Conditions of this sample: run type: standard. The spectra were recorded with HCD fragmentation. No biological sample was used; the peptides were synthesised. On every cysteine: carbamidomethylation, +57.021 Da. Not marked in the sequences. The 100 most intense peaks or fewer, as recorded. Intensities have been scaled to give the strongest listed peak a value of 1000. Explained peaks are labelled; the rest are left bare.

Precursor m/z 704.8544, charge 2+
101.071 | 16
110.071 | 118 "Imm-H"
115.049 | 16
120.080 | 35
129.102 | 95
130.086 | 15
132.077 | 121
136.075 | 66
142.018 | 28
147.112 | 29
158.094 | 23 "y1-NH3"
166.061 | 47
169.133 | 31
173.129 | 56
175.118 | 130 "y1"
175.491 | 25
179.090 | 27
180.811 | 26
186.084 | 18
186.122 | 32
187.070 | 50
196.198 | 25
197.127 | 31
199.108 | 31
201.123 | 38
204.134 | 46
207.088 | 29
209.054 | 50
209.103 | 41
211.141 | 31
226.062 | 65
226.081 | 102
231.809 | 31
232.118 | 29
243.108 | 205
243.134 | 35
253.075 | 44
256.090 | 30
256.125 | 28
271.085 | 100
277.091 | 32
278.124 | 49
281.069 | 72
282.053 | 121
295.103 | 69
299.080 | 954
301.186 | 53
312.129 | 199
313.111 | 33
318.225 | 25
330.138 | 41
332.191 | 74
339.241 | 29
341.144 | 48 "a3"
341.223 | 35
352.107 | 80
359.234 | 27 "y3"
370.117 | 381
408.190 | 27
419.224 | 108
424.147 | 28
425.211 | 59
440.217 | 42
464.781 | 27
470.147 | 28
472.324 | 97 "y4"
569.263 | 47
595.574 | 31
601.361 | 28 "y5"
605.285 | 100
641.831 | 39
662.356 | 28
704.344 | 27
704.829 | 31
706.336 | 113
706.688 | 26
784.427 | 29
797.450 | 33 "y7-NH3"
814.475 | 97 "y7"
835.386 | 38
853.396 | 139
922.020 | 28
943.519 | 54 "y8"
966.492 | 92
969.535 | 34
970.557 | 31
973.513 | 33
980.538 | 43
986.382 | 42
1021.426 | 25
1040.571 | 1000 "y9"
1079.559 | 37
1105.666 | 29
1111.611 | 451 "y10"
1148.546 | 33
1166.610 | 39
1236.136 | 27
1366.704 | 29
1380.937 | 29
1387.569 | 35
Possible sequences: {"CHAPENVELALR": "almost certain, 99%"}
Chemical formula: C59H97N19O19S
Theoretical neutral mass: 1407.6929 Da
Matched intensity: 28%
Neutral mass: 1407.694 Da
Order not fixed by the main ion series: C1-H2, N6-V7, A10-L11